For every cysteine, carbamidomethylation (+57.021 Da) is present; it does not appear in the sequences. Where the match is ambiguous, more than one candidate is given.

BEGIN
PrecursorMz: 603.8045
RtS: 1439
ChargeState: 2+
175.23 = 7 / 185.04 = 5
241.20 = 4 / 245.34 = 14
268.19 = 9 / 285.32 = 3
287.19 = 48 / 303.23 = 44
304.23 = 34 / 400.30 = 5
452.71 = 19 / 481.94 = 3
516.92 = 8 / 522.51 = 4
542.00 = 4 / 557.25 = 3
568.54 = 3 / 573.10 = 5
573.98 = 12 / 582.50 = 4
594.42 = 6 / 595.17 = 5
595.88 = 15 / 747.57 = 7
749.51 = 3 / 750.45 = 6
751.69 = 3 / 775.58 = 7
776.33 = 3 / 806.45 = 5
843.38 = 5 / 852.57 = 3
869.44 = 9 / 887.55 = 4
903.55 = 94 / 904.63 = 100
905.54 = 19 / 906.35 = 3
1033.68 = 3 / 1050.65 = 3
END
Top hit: FRPGPGYEQR 99%
Error: +0.2 ppm; Matched intensity: 69%; Cleavages seen: 6 of 9; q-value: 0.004; Order not fixed by the main ion series: F1-R2, P5-Y7
Annotated peaks: 175.23 is y1, 303.23 is y2, 749.51 is y6, 806.45 is y7, 903.55 is y8, 775.58 is b7, 904.63 is b8, 516.92 is b9++, 285.32 is y2-H2O, 287.19 is b2-NH3, 594.42 is b6-H2O, 887.55 is b8-NH3, 747.57 is a7, 452.71 is b8++ or y8++, 905.54 is b8 13C

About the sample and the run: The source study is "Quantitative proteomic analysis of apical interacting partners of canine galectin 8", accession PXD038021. The sample material stems from Canis lupus familiaris. Digestion of the proteins employed trypsin. Fragment spectra were generated by CID and measured on LTQ Orbitrap Elite. Low-resolution MS/MS; allow 0.5 m/z on fragment masses.